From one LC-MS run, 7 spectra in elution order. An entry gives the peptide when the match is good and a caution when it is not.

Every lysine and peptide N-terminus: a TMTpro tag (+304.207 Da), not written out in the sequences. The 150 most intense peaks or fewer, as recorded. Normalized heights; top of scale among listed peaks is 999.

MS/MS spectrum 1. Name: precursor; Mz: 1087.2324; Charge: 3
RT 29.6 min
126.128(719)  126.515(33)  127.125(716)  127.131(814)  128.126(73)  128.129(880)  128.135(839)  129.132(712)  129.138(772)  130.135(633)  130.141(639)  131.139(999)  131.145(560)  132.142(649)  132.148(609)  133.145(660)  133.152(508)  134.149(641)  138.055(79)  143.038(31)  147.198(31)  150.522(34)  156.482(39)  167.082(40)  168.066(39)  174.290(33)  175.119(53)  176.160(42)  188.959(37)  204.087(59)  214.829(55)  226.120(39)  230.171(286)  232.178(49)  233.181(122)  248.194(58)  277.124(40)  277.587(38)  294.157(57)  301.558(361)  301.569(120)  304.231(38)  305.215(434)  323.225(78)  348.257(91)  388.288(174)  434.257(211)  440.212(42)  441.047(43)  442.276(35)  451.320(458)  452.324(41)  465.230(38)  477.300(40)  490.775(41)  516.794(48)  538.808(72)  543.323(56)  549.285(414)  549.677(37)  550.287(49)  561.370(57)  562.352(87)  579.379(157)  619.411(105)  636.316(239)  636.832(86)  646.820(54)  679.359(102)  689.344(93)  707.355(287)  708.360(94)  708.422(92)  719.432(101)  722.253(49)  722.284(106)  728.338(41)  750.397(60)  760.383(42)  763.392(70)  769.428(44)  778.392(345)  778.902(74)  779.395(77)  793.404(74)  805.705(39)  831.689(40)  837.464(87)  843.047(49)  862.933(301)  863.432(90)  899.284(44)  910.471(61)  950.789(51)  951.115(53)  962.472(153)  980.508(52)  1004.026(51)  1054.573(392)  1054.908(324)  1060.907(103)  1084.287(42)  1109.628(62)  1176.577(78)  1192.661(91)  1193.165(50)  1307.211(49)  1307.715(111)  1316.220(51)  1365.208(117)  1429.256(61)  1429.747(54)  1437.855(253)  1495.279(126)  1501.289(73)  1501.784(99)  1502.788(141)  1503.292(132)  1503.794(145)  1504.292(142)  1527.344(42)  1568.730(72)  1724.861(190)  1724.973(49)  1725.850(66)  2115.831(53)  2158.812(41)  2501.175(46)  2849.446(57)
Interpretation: EN[+0.9840]S[+79.9663]AAPSPGRPQSASPAKEEQK, 90%
Modified residues: deamidation on N2 and phosphorylation on S3
Formula: C117[13C]21H227N32[15N]6O49P
Error: +1.5 ppm
Bond coverage: 8 of 21
Order taken from the database: S3-S7, P8-S15, P16-K18
Ions assigned: tag reporter 131.139, tag reporter 128.129, tag reporter 128.135, tag reporter 127.131, tag reporter 129.138, tag reporter 126.128, tag reporter 127.125, tag reporter 129.132, tag reporter 133.145, tag reporter 132.142, tag reporter 134.149, tag reporter 130.141, tag reporter 130.135, tag reporter 132.148, tag reporter 131.145, tag reporter 133.152, y1+ 451.320, cleaved tag 305.215, b2+ 549.285, parent-H3PO4+++ 1054.573, parent-H3PO4+++ M+1 1054.908, b15-H3PO4++ 862.933, y7+ 1437.855, b1+ 434.257, b15-H3PO4+ 1724.861, y2+ 579.379, y20-H3PO4++ M+1 1307.715, y7++ 719.432, b4-H3PO4+ 689.344, y3+ 708.422, y17-H2O++ 1192.661, b15-H3PO4++ M+1 863.432, y4+ 837.464, y2-NH3+ 562.352, tag reporter 128.126, b15-H3PO4+ M+1 1725.850, y15++ 1109.628, y2-H2O+ 561.370, y17-H2O++ M+1 1193.165, y20-H3PO4++ 1307.211, b2+ M+1 550.287, b5-H3PO4+ 760.383, y1+ M+1 452.324

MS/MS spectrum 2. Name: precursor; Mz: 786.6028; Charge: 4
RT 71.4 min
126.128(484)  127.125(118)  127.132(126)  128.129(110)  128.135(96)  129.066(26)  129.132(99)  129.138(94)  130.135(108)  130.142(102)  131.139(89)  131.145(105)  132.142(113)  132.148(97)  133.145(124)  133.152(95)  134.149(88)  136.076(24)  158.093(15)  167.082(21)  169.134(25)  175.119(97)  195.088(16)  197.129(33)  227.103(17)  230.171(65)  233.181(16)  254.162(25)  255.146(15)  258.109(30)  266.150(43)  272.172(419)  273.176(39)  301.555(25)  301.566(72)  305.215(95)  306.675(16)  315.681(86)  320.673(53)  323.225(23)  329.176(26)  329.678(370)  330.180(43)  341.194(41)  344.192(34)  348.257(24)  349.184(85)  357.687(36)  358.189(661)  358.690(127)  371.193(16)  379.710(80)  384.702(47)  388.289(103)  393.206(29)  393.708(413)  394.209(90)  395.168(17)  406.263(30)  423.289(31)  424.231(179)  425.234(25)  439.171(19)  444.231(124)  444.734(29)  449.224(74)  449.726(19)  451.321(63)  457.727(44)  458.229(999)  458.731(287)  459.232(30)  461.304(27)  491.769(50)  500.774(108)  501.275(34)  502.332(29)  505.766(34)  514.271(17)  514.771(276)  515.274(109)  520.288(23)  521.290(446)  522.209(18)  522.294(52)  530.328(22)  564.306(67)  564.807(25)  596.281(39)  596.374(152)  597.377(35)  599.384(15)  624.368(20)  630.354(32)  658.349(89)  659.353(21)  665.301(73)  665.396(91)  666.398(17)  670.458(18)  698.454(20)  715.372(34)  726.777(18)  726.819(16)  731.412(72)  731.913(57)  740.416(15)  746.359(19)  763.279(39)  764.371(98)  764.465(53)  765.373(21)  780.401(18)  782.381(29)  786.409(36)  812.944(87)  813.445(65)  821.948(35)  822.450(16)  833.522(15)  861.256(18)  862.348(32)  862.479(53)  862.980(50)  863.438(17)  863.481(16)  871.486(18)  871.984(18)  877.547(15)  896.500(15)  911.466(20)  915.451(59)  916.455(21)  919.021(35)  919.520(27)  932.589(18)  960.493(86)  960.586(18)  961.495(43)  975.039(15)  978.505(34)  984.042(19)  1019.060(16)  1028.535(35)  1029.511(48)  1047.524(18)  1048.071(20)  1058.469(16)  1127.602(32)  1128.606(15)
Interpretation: TDHGAEIVYKS[+79.9663]PVVS[+79.9663]GDT[+79.9663]S[+79.9663]PR, 95%
Modified residues: phosphorylation on S11, phosphorylation on S15, phosphorylation on T18 and phosphorylation on S19
Formula: C111[13C]14H205N29[15N]4O52P4
Error: +3.4 ppm
Bond coverage: 11 of 20
Order taken from the database: Y9-T18
Ions assigned: b6++ 458.229, b4++ 358.189, tag reporter 126.128, b2+ 521.290, y2+ 272.172, b5++ 393.708, b3++ 329.678, b6++ M+1 458.731, b7++ 514.771, internal YK 596.374, b4++ M+1 358.690, tag reporter 127.132, tag reporter 133.145, tag reporter 127.125, tag reporter 132.142, tag reporter 128.129, b7++ M+1 515.274, tag reporter 130.135, tag reporter 131.145, tag reporter 130.142, tag reporter 129.132, tag reporter 132.148, y1+ 175.119, tag reporter 128.135, cleaved tag 305.215, tag reporter 133.152, tag reporter 129.138, b5++ M+1 394.209, tag reporter 131.139, b3+ 658.349, tag reporter 134.149, b4-H2O++ 349.184, b6-H2O++ 449.224, b8++ 564.306, b6+ 915.451, b3-H2O++ 320.673, b2+ M+1 522.294, b5-H2O++ 384.702, b3++ M+1 330.180, y3-H3PO4+ 341.194, y2+ M+1 273.176, internal YK M+1 597.377, b7+ 1028.535, b7-H2O++ 505.766, b4+ 715.372, internal PV 197.129, b8+ 1127.602, a3+ 630.354, b1+ 406.263, internal GAE 258.109, b6++ M+2 459.232, internal GA 129.066, y2-H2O+ 254.162, internal PV-CO 169.134, b8++ M+1 564.807, Y immonium 136.076, b6+ M+1 916.455, b3+ M+1 659.353, y3+ 439.171, b6-H2O++ M+1 449.726, y7-H3PO4+ 861.256, y4-H3PO4+ 522.209, internal HGAE 395.168, internal GAEI 371.193, internal HG 195.088, b8+ M+1 1128.606, b11-H3PO4++ 896.500, y1-NH3+ 158.093, y2-NH3+ 255.146

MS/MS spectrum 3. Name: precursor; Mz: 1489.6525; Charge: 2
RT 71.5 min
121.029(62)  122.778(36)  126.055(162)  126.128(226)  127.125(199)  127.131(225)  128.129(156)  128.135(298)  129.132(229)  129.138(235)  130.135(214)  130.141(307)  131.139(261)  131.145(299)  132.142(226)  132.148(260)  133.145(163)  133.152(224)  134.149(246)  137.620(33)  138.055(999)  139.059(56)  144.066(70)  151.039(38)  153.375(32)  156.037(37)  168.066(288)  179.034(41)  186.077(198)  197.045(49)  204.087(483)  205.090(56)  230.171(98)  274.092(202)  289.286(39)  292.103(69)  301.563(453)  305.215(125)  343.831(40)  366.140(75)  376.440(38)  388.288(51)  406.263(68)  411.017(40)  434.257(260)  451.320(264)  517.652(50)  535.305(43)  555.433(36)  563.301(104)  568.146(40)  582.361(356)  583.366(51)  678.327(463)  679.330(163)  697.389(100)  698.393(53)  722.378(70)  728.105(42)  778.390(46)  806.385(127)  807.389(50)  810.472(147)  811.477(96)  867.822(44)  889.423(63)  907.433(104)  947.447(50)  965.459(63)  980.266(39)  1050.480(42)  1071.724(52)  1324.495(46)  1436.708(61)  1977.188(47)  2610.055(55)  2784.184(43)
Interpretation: EEN[+0.9840]QT[+79.9663]GPT[+79.9663]TTPSDTQDLDMK picked at isotope +1, 80%
Ions assigned: b3+ 678.327, y2+ 582.361, tag reporter 130.141, tag reporter 131.145, tag reporter 128.135, y1+ 451.320, tag reporter 131.139, b1+ 434.257, tag reporter 132.148, tag reporter 134.149, tag reporter 129.138, tag reporter 129.132, tag reporter 126.128, tag reporter 132.142, tag reporter 127.131, tag reporter 133.152, tag reporter 130.135, tag reporter 127.125, tag reporter 133.145, b3+ M+1 679.330, tag reporter 128.129, y4+ 810.472, b4+ 806.385, cleaved tag 305.215, b2+ 563.301, y3+ 697.389, y4+ M+1 811.477, a1+ 406.263, b5-H3PO4+ 889.423, y3+ M+1 698.393, y2+ M+1 583.366, b4+ M+1 807.389, a4+ 778.390, a2+ 535.305

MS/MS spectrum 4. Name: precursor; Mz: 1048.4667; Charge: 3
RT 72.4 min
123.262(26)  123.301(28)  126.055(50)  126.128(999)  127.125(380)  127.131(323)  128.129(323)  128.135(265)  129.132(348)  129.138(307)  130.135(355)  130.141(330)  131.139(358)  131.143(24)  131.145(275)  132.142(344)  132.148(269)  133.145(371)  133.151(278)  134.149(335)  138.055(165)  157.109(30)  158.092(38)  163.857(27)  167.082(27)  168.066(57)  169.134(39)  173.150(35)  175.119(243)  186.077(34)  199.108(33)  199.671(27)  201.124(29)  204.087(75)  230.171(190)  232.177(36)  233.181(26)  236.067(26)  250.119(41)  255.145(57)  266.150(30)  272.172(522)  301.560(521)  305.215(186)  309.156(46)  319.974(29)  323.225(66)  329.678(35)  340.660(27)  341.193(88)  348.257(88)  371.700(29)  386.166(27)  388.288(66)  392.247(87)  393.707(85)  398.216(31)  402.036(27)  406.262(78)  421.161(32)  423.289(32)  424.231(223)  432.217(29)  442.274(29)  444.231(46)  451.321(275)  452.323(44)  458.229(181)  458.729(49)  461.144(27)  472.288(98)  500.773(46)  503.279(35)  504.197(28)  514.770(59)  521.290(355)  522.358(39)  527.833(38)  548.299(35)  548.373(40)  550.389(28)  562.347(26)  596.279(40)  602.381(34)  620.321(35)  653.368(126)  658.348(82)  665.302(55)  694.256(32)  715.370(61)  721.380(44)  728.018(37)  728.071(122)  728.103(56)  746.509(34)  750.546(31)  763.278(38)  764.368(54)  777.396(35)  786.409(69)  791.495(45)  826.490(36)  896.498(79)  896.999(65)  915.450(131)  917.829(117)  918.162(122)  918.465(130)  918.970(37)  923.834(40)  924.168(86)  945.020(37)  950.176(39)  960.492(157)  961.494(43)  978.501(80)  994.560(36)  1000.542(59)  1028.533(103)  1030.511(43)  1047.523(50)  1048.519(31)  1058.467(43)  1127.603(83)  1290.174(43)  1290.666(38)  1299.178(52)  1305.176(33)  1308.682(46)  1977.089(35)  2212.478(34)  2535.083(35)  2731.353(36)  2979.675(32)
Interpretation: TDHGAEIVYKS[+79.9663]PVVS[+79.9663]GDT[+79.9663]S[+79.9663]PR, 99%
Modified residues: phosphorylation on S11, phosphorylation on S15, phosphorylation on T18 and phosphorylation on S19
Formula: C111[13C]14H205N29[15N]4O52P4
Error: +2.2 ppm
Bond coverage: 10 of 20
Order taken from the database: Y9-S19
Ions assigned: tag reporter 126.128, y2+ 272.172, tag reporter 127.125, tag reporter 133.145, tag reporter 131.139, tag reporter 130.135, b2+ 521.290, tag reporter 129.132, tag reporter 132.142, tag reporter 134.149, tag reporter 130.141, tag reporter 128.129, tag reporter 127.131, tag reporter 129.138, tag reporter 133.151, tag reporter 131.145, tag reporter 132.148, tag reporter 128.135, y1+ 175.119, cleaved tag 305.215, b6++ 458.229, b6+ 915.450, b7+ 1028.533, y3-H3PO4+ 341.193, b5++ 393.707, b8+ 1127.603, b3+ 658.348, b11-H3PO4++ 896.498, b1+ 406.262, b5+ 786.409, b11-H3PO4++ M+1 896.999, b4+ 715.370, b7++ 514.770, a7+ 1000.542, y2-NH3+ 255.145, b6++ M+1 458.729, y1-NH3+ 158.092, b12-H3PO4++ 945.020, b13-H3PO4++ 994.560, b2-H2O+ 503.279, b3++ 329.678, y3-H2O+ 421.161, y6-H3PO4+ 694.256, y1-H2O+ 157.109, tag reporter 131.143

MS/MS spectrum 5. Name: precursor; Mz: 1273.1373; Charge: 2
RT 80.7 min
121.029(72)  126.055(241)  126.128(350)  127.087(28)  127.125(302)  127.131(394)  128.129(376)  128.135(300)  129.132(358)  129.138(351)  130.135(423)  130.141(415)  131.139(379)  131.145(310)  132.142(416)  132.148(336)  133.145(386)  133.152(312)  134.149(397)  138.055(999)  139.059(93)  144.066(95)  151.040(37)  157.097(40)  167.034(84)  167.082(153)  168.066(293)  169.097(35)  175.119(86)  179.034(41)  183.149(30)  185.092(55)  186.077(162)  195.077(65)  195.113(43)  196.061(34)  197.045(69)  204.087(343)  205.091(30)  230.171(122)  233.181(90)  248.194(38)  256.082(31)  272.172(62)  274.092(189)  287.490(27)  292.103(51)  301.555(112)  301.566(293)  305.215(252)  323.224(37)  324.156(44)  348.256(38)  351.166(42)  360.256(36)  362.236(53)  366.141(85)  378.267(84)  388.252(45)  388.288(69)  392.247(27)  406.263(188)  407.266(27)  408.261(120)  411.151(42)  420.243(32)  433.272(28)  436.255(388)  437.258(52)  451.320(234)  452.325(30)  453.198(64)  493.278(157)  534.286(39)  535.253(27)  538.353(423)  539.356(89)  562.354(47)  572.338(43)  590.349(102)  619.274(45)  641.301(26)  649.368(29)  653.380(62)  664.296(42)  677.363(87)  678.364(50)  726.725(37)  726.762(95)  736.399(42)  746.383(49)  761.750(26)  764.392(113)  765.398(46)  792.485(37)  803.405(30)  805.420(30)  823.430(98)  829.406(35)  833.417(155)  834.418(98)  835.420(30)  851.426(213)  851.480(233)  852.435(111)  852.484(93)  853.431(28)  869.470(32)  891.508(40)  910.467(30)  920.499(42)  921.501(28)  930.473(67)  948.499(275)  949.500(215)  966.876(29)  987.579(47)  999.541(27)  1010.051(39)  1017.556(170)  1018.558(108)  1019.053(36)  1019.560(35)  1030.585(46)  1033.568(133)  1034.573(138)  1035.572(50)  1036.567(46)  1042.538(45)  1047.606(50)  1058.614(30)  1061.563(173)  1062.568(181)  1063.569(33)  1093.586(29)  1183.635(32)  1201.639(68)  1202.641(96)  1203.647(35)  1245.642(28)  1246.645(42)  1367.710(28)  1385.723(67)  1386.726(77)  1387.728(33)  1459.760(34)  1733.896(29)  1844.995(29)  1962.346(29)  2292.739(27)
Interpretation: MGPSSSPIPSPSPS[+79.9663]PTDSK picked at isotope +1, 95%
Modified residues: phosphorylation on S14
Formula: C94[13C]14H177N22[15N]4O39PS
Bond coverage: 11 of 18
Order taken from the database: P3-S4, P7-I8, P9-S10, P11-S14, P15-T16
Ions assigned: tag reporter 130.135, y2+ 538.353, tag reporter 132.142, tag reporter 130.141, tag reporter 134.149, tag reporter 127.131, b1+ 436.255, tag reporter 133.145, tag reporter 131.139, tag reporter 128.129, tag reporter 129.132, tag reporter 129.138, tag reporter 126.128, tag reporter 132.148, tag reporter 133.152, tag reporter 131.145, tag reporter 127.125, tag reporter 128.135, cleaved tag 305.215, y1+ 451.320, y5+ 851.480, b6+ 851.426, b8+ M+1 1062.568, b8+ 1061.563, y7-H3PO4+ 1017.556, b2+ 493.278, b6-H2O+ 833.417, a8+ M+1 1034.573, a8+ 1033.568, a1+ 408.261, b5+ 764.392, b6+ M+1 852.435, y7-H3PO4+ M+1 1018.558, a6+ 823.430, b6-H2O+ M+1 834.418, y9-H3PO4+ M+1 1202.641, y5+ M+1 852.484, y2+ M+1 539.356, b4+ 677.363, y11-H3PO4+ M+1 1386.726, y9-H3PO4+ 1201.639, b7-H2O+ 930.473, y11-H3PO4+ 1385.723, y3+ 653.380, b1+ M+1 437.258, a8+ M+2 1035.572, b4+ M+1 678.364, b5-H2O+ 746.383, b5+ M+1 765.398, a8+ M+3 1036.567, b10+ M+1 1246.645, a5+ 736.399, y6-H3PO4+ 920.499, y7-H3PO4+ M+2 1019.560, y9-H3PO4+ M+2 1203.647, b8+ M+2 1063.569, y11-H3PO4+ M+2 1387.728, y1+ M+1 452.325, b6-H2O+ M+2 835.420, a4+ 649.368, y6-H3PO4+ M+1 921.501, b10+ 1245.642, y9-H2O++ 641.301

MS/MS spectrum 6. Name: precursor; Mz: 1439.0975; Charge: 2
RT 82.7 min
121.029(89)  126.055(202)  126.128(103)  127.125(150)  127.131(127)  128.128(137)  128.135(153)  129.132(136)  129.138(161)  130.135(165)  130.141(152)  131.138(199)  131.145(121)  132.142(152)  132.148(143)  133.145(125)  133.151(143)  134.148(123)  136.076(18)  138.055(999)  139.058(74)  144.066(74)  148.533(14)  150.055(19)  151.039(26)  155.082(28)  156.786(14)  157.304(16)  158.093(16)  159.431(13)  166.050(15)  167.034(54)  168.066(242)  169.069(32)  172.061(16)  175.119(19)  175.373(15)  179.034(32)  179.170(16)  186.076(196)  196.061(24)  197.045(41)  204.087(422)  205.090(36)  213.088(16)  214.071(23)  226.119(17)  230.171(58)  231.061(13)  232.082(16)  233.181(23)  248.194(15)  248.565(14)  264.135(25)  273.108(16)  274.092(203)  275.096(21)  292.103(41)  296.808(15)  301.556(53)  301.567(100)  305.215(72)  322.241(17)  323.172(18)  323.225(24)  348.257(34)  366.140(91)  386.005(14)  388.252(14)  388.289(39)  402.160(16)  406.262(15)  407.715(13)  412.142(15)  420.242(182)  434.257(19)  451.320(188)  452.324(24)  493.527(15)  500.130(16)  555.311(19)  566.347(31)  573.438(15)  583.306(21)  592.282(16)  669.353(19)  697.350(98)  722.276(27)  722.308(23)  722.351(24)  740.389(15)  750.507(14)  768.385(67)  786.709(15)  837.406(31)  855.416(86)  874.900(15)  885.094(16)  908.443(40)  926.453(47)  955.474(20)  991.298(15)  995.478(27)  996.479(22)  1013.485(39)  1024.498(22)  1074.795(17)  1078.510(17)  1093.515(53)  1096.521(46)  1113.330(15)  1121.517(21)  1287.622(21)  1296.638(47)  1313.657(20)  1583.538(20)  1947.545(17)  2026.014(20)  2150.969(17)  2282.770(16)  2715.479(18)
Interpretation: DYNASASTIS[+79.9663]PPS[+79.9663]S[+79.9663]MEEDK, 60% or DYNASAST[+79.9663]ISPPS[+79.9663]S[+79.9663]MEEDK, 30% or DYNASAST[+79.9663]IS[+79.9663]PPSS[+79.9663]MEEDK, 5%
Ions assigned under the best match: tag reporter 131.138, y1+ 451.320, b1+ 420.242, tag reporter 130.135, tag reporter 129.138, tag reporter 128.135, tag reporter 130.141, tag reporter 132.142, tag reporter 127.125, tag reporter 133.151, tag reporter 132.148, tag reporter 128.128, tag reporter 129.132, tag reporter 127.131, tag reporter 133.145, tag reporter 134.148, tag reporter 131.145, tag reporter 126.128, b3+ 697.350, b5+ 855.416, cleaved tag 305.215, b4+ 768.385, b6+ 926.453, b10-H3PO4+ 1296.638, b8-H2O+ 1096.521, b6-H2O+ 908.443, b7+ 1013.485, b5-H2O+ 837.406, y2+ 566.347, b7-H2O+ 995.478, y1+ M+1 452.324, y6-H3PO4+ 1024.498, b7-H2O+ M+1 996.479, b2+ 583.306, y5+ 955.474, a3+ 669.353, a2+ 555.311, Y immonium 136.076, a4+ 740.389

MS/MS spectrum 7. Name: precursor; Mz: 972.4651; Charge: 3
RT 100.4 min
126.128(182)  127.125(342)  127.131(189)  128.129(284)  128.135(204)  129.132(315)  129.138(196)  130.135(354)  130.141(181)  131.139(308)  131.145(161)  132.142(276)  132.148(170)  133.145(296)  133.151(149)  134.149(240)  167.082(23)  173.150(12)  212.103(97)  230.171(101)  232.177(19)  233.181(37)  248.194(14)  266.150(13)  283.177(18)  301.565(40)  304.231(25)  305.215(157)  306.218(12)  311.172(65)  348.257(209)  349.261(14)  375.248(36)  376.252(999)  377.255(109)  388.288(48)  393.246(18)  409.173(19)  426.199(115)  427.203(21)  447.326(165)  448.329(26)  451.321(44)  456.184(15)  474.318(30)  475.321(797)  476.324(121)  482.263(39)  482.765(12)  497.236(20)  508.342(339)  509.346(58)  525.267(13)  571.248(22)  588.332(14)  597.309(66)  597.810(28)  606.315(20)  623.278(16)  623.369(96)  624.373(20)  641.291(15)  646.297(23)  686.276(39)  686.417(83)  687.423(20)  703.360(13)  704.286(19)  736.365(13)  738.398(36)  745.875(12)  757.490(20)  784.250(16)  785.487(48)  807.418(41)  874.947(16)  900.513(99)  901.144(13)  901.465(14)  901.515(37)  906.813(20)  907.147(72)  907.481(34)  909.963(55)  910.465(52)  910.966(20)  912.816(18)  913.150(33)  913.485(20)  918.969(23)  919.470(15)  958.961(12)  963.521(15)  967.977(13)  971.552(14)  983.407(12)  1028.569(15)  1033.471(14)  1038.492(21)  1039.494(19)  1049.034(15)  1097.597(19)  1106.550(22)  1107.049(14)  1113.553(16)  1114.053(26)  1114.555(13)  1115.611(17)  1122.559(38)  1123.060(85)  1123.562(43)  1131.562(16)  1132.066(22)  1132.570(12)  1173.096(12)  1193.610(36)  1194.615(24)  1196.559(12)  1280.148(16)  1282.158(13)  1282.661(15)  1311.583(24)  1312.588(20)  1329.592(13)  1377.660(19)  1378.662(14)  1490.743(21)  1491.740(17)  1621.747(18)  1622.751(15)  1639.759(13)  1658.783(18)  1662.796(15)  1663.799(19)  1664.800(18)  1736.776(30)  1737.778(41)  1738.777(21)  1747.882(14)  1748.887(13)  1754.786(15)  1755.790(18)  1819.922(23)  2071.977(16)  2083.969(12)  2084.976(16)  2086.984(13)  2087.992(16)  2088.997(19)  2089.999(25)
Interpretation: AVPNVDAGSIIS[+79.9663]DTERS[+79.9663]DDGK picked at isotope +1, 80% or AVPNVDAGS[+79.9663]IISDTERS[+79.9663]DDGK picked at isotope +1, 15%
Ions assigned under the best match: b1+ 376.252, b2+ 475.321, tag reporter 130.135, tag reporter 127.125, y2+ 508.342, tag reporter 129.132, tag reporter 131.139, tag reporter 133.145, tag reporter 128.129, tag reporter 132.142, tag reporter 134.149, a1+ 348.257, tag reporter 128.135, tag reporter 129.138, tag reporter 127.131, tag reporter 126.128, tag reporter 130.141, tag reporter 132.148, a2+ 447.326, tag reporter 131.145, cleaved tag 305.215, tag reporter 133.151, b2+ M+1 476.324, internal PNVD 426.199, b1+ M+1 377.255, b6+ 900.513, internal PN 212.103, y3+ 623.369, b4+ 686.417, y8-H3PO4++ 597.309, internal VPN 311.172, y2+ M+1 509.346, b5+ 785.487, y1+ 451.321, y5-H3PO4+ 807.418, y6-H3PO4++ 482.263, b6+ M+1 901.515, y8-H3PO4+ 1193.610, y4+ 738.398, y8-H3PO4++ M+1 597.810, a2+ M+1 448.329, y8-H3PO4+ M+1 1194.615, y8++ 646.297, internal PNVD M+1 427.203, a5+ 757.490, internal PNVDA 497.236, b4+ M+1 687.423, y3+ M+1 624.373, b9-H2O+ 1097.597, b9+ 1115.611, b8+ 1028.569, y6-H3PO4+ 963.521, a1+ M+1 349.261, cleaved tag M+1 306.218, y6-H3PO4++ M+1 482.765

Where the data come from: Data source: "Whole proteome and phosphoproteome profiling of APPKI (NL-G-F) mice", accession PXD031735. Origin (species): Mus musculus. The digesting enzyme was trypsin. Instrument: Q Exactive HF, HCD.